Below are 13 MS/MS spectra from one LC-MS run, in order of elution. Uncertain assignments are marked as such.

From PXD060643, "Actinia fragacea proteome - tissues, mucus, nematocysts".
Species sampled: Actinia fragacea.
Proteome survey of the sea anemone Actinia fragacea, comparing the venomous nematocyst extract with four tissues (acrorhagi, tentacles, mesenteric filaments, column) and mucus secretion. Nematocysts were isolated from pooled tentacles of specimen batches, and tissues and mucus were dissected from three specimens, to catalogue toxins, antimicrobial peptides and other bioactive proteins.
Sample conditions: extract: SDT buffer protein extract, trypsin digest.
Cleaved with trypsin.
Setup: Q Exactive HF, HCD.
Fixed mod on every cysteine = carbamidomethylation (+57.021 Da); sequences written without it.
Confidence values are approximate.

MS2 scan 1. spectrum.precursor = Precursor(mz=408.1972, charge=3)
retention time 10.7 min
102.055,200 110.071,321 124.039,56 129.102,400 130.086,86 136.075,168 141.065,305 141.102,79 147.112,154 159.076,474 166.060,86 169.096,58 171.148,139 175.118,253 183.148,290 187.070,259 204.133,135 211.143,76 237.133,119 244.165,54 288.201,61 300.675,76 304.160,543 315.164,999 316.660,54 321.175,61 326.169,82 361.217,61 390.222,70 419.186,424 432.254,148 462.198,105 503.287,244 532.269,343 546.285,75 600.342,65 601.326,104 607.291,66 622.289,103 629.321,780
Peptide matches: no reliable match

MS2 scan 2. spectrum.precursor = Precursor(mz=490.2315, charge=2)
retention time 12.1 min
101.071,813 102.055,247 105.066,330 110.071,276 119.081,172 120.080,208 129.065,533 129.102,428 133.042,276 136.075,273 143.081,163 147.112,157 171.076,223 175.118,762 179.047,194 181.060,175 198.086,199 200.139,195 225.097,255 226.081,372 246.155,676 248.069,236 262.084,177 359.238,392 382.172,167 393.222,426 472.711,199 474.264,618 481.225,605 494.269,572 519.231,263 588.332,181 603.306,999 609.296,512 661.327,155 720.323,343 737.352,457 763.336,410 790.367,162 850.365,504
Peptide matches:
1. QNQDTFAR (0.99)
Fragment matches:
101.071,813[a1] 102.055,247[?] 105.066,330[?] 110.071,276[?] 119.081,172[?] 120.080,208[imm(F)] 129.065,533[?] 129.102,428[?] 133.042,276[?] 136.075,273[?] 143.081,163[?] 147.112,157[?] 171.076,223[?] 175.118,762[y1] 179.047,194[?] 181.060,175[?] 198.086,199[?] 200.139,195[?] 225.097,255[b2-18] 226.081,372[b2-17] 246.155,676[y2] 248.069,236[?] 262.084,177[?] 359.238,392[?] 382.172,167[?] 393.222,426[y3] 472.711,199[?] 474.264,618[?] 481.225,605[prec-18(2+)] 494.269,572[y4] 519.231,263[?] 588.332,181[?] 603.306,999[?] 609.296,512[y5] 661.327,155[?] 720.323,343[y6-17] 737.352,457[y6] 763.336,410[?] 790.367,162[?] 850.365,504[?]

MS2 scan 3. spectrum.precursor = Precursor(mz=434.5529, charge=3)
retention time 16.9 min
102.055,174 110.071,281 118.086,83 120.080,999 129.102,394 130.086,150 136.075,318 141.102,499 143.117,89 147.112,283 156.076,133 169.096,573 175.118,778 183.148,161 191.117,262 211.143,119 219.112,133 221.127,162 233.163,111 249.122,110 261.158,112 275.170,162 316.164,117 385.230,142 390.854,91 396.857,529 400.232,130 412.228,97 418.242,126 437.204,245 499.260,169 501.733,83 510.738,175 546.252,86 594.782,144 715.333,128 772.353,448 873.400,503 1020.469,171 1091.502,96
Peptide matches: no peptide assigned

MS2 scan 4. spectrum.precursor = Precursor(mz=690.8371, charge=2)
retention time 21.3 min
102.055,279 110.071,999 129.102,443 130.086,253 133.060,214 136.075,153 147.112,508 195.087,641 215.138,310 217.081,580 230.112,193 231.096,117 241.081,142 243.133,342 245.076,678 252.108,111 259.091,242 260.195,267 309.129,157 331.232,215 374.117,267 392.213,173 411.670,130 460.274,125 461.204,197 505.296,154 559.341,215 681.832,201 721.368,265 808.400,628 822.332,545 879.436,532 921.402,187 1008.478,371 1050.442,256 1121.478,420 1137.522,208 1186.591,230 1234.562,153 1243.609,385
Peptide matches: no reliable match

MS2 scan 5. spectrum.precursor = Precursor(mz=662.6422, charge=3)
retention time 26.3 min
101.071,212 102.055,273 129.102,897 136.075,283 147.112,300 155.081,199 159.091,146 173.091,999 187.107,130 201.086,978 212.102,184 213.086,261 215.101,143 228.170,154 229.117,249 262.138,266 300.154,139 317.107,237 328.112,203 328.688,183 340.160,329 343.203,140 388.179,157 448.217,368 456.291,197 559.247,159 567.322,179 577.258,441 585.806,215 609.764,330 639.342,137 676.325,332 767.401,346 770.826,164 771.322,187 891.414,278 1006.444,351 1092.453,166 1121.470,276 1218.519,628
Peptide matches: unidentified

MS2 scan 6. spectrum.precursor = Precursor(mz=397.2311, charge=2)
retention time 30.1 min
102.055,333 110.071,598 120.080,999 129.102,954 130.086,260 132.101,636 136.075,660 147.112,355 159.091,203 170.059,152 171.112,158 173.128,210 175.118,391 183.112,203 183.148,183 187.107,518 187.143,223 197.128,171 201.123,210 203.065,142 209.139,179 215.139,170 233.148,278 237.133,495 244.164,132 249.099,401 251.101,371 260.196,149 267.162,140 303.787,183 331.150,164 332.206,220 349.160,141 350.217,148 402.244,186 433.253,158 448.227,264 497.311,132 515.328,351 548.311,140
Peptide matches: no confident match

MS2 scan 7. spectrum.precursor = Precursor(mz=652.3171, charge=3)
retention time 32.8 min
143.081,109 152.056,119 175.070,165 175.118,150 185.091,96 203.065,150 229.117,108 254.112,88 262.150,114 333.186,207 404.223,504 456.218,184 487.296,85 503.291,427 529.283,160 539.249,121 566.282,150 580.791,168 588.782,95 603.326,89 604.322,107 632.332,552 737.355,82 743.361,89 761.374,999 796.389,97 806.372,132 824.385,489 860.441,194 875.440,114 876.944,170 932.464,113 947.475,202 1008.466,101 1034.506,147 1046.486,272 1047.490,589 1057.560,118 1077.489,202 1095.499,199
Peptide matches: unknown

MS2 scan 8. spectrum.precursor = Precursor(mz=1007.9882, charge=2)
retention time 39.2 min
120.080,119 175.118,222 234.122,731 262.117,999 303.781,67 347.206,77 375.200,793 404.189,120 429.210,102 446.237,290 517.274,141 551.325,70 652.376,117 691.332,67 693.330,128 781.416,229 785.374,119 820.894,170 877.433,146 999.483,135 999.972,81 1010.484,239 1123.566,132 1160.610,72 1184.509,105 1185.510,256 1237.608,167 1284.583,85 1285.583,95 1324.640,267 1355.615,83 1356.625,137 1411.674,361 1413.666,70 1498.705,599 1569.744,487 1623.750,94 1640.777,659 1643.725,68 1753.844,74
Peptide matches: unassigned

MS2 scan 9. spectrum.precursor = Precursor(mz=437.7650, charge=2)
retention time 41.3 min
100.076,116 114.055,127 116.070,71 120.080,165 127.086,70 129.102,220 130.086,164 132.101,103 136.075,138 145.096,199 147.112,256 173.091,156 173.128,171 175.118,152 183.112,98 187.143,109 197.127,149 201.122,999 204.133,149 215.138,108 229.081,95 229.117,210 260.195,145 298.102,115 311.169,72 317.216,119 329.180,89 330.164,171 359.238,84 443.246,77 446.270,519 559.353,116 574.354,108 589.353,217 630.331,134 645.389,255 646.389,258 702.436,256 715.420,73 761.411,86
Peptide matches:
1. ATLTDIIK (0.75)
Fragment matches:
100.076,116[?] 114.055,127[?] 116.070,71[?] 120.080,165[?] 127.086,70[?] 129.102,220[y1-18] 130.086,164[y1-17] 132.101,103[?] 136.075,138[?] 145.096,199[a2] 147.112,256[y1] 173.091,156[b2] 173.128,171[?] 175.118,152[?] 183.112,98[?] 187.143,109[?] 197.127,149[?] 201.122,999[?] 204.133,149[?] 215.138,108[?] 229.081,95[?] 229.117,210[?] 260.195,145[y2] 298.102,115[?] 311.169,72[?] 317.216,119[?] 329.180,89[?] 330.164,171[int. LTD] 359.238,84[?] 443.246,77[int. LTDI] 446.270,519[?] 559.353,116[?] 574.354,108[?] 589.353,217[y5] 630.331,134[?] 645.389,255[?] 646.389,258[?] 702.436,256[y6] 715.420,73[?] 761.411,86[?]

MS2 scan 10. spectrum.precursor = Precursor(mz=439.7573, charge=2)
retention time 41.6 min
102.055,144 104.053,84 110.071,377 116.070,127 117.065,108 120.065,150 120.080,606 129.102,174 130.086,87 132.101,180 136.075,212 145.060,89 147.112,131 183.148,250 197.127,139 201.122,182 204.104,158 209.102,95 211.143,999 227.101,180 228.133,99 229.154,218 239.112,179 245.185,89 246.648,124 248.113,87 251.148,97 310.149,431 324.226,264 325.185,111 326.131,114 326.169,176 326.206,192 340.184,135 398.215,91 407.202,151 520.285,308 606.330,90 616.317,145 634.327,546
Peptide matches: unknown

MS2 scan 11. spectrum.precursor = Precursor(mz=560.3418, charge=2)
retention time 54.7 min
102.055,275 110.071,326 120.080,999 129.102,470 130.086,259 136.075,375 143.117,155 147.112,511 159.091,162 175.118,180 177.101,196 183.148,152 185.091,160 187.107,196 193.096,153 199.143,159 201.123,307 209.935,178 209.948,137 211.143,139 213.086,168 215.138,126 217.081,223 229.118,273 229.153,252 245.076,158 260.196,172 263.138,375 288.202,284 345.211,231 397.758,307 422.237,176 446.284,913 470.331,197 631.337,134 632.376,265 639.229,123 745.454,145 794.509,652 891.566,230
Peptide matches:
1. IDPPNLPLIK (0.85)
Fragment matches:
102.055,275[?] 110.071,326[?] 120.080,999[?] 129.102,470[y1-18] 130.086,259[y1-17] 136.075,375[?] 143.117,155[?] 147.112,511[y1] 159.091,162[?] 175.118,180[?] 177.101,196[?] 183.148,152[?] 185.091,160[?] 187.107,196[?] 193.096,153[?] 199.143,159[?] 201.123,307[a2] 209.935,178[?] 209.948,137[?] 211.143,139[?] 213.086,168[?] 215.138,126[?] 217.081,223[?] 229.118,273[b2] 229.153,252[?] 245.076,158[?] 260.196,172[y2] 263.138,375[?] 288.202,284[?] 345.211,231[?] 397.758,307[y7(2+)] 422.237,176[int. PPNL] 446.284,913[y8(2+)] 470.331,197[y4] 631.337,134[?] 632.376,265[int. PPNLPL] 639.229,123[?] 745.454,145[?] 794.509,652[y7] 891.566,230[y8]

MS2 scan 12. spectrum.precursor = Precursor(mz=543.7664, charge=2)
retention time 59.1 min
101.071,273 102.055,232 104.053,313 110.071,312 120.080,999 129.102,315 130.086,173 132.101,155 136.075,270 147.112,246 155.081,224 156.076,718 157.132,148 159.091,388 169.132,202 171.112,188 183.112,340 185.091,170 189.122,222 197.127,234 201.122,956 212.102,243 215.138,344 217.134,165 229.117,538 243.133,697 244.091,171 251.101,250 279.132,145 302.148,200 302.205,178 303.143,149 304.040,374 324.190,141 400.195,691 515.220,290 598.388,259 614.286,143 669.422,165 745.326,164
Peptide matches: none found

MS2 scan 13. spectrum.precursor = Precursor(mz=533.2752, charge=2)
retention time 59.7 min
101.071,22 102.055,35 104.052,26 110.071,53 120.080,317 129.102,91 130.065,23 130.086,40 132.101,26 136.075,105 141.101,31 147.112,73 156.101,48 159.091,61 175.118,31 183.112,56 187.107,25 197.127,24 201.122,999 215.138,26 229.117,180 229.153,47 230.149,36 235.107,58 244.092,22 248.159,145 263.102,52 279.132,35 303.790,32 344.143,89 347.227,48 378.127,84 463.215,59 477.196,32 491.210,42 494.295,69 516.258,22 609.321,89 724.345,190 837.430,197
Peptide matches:
1. DIIDDFVTK (0.99)
Fragment matches:
101.071,22[?] 102.055,35[?] 104.052,26[?] 110.071,53[?] 120.080,317[imm(F)] 129.102,91[y1-18] 130.065,23[?] 130.086,40[y1-17] 132.101,26[?] 136.075,105[?] 141.101,31[?] 147.112,73[y1] 156.101,48[?] 159.091,61[?] 175.118,31[?] 183.112,56[?] 187.107,25[?] 197.127,24[?] 201.122,999[a2] 215.138,26[?] 229.117,180[b2] 229.153,47[?] 230.149,36[y2-18] 235.107,58[int. DF-28] 244.092,22[?] 248.159,145[y2] 263.102,52[int. DF] 279.132,35[?] 303.790,32[?] 344.143,89[int. IDD] 347.227,48[y3] 378.127,84[int. DDF] 463.215,59[int. DFVT] 477.196,32[int. DDFV] 491.210,42[int. IDDF] 494.295,69[y4] 516.258,22[?] 609.321,89[y5] 724.345,190[y6] 837.430,197[y7]